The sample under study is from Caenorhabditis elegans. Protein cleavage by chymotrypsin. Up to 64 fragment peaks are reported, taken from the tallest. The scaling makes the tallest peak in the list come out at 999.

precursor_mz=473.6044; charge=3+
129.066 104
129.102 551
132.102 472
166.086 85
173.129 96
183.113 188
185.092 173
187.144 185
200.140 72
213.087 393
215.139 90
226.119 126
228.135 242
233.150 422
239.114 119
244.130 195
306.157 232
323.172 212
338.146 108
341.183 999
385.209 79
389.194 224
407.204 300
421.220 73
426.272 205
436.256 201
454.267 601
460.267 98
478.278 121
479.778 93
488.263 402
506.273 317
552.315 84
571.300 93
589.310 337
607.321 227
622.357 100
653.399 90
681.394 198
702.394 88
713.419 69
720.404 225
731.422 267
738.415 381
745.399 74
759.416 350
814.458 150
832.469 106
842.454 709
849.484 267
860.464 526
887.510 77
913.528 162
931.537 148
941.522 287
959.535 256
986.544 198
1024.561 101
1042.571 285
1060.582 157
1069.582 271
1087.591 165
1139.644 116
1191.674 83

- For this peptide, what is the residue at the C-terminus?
  L/I, leucine or isoleucine.

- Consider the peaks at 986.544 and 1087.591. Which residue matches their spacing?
  The separation is 101.047, consistent with threonine (T) at residue mass 101.048.

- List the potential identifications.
    AGVPDKIPAHTVTL (confidence 0.99)

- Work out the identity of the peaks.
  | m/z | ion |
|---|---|
| 132.102 | y1 |
| 233.150 | y2 |
| 738.415 | y7 |
| 1191.674 | y11 |
| 129.066 | b2 |
| 228.135 | b3 |
| 681.394 | b7 |
| 849.484 | b9 |
| 986.544 | b10 |
| 1087.591 | b11 |
| 215.139 | y2-H2O |
| 552.315 | y5-H2O |
| 720.404 | y7-H2O |
| 1069.582 | b11-H2O |
| 200.140 | a3 |
| 653.399 | a7 |
| 306.157 | int PAH |
| 341.183 | int PDK |
| 407.204 | int PAHT |
| 454.267 | int PDKI |
| 506.273 | int PAHTV |
| 607.321 | int PAHTVT |
| 622.357 | int PDKIPA |

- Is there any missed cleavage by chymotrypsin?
  Count: 0.

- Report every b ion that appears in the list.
  b2, b3, b7, b9, b10 and b11.